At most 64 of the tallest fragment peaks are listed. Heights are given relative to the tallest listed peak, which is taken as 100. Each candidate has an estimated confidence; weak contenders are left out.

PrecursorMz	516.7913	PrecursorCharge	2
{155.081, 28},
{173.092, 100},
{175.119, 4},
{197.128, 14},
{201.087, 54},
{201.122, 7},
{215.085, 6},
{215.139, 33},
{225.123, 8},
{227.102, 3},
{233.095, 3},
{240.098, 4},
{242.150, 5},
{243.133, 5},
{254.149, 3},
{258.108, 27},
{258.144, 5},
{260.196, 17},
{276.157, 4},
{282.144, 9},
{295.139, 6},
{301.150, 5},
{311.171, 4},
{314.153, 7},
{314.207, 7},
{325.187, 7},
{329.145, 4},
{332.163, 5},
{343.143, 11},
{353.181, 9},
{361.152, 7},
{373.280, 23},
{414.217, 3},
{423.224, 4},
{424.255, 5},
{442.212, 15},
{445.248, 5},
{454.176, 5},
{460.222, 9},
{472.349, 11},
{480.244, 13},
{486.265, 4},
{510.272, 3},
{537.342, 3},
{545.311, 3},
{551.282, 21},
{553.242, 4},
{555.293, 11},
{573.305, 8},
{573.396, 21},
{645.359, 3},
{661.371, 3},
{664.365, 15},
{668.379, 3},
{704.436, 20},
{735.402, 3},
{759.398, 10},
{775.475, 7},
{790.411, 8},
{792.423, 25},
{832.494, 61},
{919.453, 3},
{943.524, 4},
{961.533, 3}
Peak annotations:
ion	m/z
y2	260.20
y3	373.28
y4	472.35
y5	573.40
y6	704.44
y7	775.48
y8	832.49
y9	961.53
b2	201.09
b3	258.11
b4	329.15
y9-H2O	943.52
b3-H2O	240.10
a2	173.09
a4	301.15
internal TV	201.12
internal MT-H2O	215.09
internal MT	233.10
internal MTV-H2O	314.15
internal TVL	314.21
internal MTV	332.16
internal GAMT	361.15
internal MTVL	445.25
Proposed sequence: AEGAMTVLLK [near certain, 99%]
Modified residues: none
Molecular formula: C45H81N11O14S
Mass error: -0.5 ppm
Matched intensity: 54%
Cleavages seen: 8 of 9
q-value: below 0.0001
From protein: Formate--tetrahydrofolate ligase (fhs1, Q5LNV0)
Location: 242-251
Taxon: Ruegeria pomeroyi
Order taken from the database: L9-K10

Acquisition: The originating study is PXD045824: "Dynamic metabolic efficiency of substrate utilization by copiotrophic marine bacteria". Species in the dataset: Alteromonas macleodii and Ruegeria pomeroyi DSS-3. Sample details: strain: DSS-3; material: cells; medium: acetate. Protein digestion was performed with trypsin. The measurements were made on Orbitrap Fusion.